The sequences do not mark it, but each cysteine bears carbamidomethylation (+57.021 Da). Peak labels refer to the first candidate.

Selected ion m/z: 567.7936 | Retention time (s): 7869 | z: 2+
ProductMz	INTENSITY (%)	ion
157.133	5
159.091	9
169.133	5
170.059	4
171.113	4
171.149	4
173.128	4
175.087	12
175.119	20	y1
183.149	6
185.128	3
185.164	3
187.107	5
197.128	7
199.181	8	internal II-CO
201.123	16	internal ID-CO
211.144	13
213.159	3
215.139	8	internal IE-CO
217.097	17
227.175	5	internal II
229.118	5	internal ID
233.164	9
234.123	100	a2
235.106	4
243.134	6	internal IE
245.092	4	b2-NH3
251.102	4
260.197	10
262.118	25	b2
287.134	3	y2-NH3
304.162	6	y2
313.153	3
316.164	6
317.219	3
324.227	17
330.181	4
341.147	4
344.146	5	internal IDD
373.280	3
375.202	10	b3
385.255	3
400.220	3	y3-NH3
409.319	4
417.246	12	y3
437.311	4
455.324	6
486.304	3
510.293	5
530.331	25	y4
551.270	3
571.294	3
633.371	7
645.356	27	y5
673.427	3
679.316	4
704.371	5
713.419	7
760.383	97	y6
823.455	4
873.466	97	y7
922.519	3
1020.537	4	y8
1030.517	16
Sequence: NFIDDIIER, probability 99%
Mods: none | Formula: C50H79N13O17 | Theoretical neutral mass: 1133.5717 Da | Intensity explained: 66% | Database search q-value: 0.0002 | Protein: Type 2 topoisomerase subunit A (gyrA, O67108) | Residues: 386-394 | Protein's organism: Aquifex aeolicus | Stretches of unproven order: none

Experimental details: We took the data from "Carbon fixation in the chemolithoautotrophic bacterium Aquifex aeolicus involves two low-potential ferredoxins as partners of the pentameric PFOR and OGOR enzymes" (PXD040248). Sample source (organism): Aquifex aeolicus. Conditions of this sample: strain: VF5; material: cells; medium: SME mineral medium with thiosulfate under H2/CO2; time: late exponential phase; extract: total protein extract (5% SDS), S-Trap digestion. For digestion, trypsin was used. The peptide ions were fragmented by HCD; the mass spectrometer was Q Exactive.